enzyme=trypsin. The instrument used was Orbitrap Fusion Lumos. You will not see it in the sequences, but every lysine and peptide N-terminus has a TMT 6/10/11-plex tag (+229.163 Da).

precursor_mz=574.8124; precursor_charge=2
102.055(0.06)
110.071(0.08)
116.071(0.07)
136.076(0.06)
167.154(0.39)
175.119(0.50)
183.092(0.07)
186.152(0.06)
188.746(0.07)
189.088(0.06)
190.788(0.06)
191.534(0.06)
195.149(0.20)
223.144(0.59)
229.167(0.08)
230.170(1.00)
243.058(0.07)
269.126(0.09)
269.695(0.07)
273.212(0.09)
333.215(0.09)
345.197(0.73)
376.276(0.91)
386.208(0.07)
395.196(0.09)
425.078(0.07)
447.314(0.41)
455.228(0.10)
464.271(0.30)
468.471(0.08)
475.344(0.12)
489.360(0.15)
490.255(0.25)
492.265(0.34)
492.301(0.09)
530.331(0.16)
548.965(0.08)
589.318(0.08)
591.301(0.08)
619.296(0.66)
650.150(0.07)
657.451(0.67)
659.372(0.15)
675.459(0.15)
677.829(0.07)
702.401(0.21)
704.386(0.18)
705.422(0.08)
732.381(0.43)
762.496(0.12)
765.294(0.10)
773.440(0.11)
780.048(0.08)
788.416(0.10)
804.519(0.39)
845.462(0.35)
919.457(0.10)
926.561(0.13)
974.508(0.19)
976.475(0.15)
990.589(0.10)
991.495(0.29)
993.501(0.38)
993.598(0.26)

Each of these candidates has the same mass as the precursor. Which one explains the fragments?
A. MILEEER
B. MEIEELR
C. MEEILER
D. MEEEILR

C, MEEILER. Count of matched b and y ions: 4 for A, 6 for B, 9 for C and 7 for D.

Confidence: 98%
Explained peaks:
102.06	Imm-E
175.12	y1
230.17	whole tag
333.22	a1
490.26	b2
530.33	y4
591.30	a3
619.30	b3
659.37	y5
704.39	a4
732.38	b4
788.42	y6
845.46	b5
974.51	b6